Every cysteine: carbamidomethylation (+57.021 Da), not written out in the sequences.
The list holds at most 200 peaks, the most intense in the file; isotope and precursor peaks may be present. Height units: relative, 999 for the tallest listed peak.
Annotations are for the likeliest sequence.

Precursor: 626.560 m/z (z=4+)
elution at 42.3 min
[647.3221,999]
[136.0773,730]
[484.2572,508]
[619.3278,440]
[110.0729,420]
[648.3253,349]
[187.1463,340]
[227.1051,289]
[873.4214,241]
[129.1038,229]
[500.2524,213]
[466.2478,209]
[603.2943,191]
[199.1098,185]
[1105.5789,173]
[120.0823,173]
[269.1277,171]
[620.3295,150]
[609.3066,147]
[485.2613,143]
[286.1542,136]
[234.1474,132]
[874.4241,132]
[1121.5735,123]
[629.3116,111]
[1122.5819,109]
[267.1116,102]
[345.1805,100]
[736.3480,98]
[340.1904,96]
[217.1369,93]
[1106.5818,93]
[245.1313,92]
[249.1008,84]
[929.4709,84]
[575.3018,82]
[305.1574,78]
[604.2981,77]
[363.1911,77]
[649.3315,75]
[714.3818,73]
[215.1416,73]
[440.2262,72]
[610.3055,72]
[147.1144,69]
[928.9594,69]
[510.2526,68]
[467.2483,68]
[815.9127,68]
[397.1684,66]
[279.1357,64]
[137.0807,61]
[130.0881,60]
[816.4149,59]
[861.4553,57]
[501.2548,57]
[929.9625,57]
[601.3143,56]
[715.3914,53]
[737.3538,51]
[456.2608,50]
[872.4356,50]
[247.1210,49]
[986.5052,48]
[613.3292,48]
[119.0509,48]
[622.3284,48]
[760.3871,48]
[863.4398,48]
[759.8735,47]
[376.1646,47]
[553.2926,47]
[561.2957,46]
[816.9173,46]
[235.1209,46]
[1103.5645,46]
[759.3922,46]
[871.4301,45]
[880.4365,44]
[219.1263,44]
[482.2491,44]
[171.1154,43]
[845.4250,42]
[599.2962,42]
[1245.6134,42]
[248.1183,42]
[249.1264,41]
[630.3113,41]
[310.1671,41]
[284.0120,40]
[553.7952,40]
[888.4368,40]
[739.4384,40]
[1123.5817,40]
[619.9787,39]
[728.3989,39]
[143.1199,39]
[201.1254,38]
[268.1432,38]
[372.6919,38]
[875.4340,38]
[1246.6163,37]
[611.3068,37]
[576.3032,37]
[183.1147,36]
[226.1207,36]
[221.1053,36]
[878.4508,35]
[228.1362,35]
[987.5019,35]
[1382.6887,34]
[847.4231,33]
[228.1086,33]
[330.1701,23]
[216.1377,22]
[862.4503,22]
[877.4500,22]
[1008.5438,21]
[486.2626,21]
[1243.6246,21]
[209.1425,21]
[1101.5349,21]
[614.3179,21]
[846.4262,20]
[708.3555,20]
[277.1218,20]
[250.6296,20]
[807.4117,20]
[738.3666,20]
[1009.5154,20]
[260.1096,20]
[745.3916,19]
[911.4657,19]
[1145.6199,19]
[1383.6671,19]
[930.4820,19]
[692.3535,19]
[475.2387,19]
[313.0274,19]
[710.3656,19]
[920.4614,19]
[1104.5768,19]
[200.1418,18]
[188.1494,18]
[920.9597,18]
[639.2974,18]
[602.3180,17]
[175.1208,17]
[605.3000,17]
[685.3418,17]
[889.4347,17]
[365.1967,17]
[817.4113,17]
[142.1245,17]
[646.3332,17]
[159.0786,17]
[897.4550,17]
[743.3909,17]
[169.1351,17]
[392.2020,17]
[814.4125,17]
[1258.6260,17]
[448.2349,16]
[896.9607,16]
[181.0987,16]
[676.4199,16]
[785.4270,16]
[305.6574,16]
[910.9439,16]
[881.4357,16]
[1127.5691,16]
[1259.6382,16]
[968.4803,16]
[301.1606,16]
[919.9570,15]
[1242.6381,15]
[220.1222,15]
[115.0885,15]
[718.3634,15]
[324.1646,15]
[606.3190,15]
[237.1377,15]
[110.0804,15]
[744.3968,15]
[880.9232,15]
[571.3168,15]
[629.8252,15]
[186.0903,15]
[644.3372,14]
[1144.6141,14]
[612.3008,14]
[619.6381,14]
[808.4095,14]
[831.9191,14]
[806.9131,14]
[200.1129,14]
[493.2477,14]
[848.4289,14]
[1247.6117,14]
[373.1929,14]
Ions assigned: 147.1144 y1+, 234.1474 y2+, 363.1911 y3+, 500.2524 y4+, 250.6296 y4++, 714.3818 y6+, 861.4553 y7+, 1105.5789 y9+, 553.2926 y9++, 1242.6381 y10+, 815.9127 y13++, 880.4365 y14++, 928.9594 y15++, 286.1542 b2+, 484.2572 b4+, 647.3221 b5+, 324.1646 b5++, 372.6919 b6++, 873.4214 b7+, 986.5052 b8+, 129.1038 y1-H2O+, 130.0881 y1-NH3+, 216.1377 y2-H2O+, 345.1805 y3-H2O+, 806.9131 y13-H2O++, 871.4301 y14-H2O++, 896.9607 y15-CH4SO++, 919.9570 y15-H2O++, 268.1432 b2-H2O+, 269.1277 b2-NH3+, 365.1967 b3-H2O+, 466.2478 b4-H2O+, 629.3116 b5-H2O+, 456.2608 a4+, 619.3278 a5+, 845.4250 a7+, 171.1154 internal PT-CO, 181.0987 internal PT-H2O, 187.1463 internal TL-CO, 199.1098 internal PT, 215.1416 internal TL, 217.1369 internal PF-CO, 227.1051 internal PE, 235.1209 internal HP, 245.1313 internal PF, 249.1008 internal HE-H2O, 249.1264 internal FT, 267.1116 internal HE, 340.1904 internal PEL, 392.2020 internal PFF, 493.2477 internal PFFT, 510.2526 internal QHPF, 743.3909 internal PFFTLH, 110.0729 immonium H, 120.0823 immonium F, 136.0773 immonium Y, 137.0807 immonium Y isotope, 188.1494 internal TL-CO isotope, 200.1129 internal PT isotope, 228.1086 internal PE isotope, 373.1929 b6++ isotope, 467.2483 b4-H2O+ isotope, 485.2613 b4+ isotope, 486.2626 b4+ 2nd isotope, 501.2548 y4+ isotope, 553.7952 y9++ isotope, 620.3295 a5+ isotope, 630.3113 b5-H2O+ isotope, 648.3253 b5+ isotope, 649.3315 b5+ 2nd isotope, 715.3914 y6+ isotope, 744.3968 internal PFFTLH isotope, 807.4117 y13-H2O++ isotope, 816.4149 y13++ isotope, 816.9173 y13++ 2nd isotope, 846.4262 a7+ isotope, 874.4241 b7+ isotope, 875.4340 b7+ 2nd isotope, 897.4550 y15-CH4SO++ isotope, 920.4614 y15-H2O++ isotope, 920.9597 y15-H2O++ 2nd isotope, 987.5019 b8+ isotope, 1106.5818 y9+ isotope
Assignment: ERPTYPELM[Oxidation]QHPFFTLHESK
Probability: 0.99
Modifications: oxidation on M9
Molecular formula: C114H167N29O33S
From protein: Dual specificity mitogen-activated protein kinase kinase 6 (MAP2K6, P52564)
Organism: Homo sapiens
Observed mass: 2502.211 Da
Stretches of unproven order: E1-R2, P3-T4, M9-Q10, P12-F13, T15-L16

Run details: Sample origin: Homo sapiens. Proteins were cut into peptides with trypsin. How were the ions fragmented? By HCD.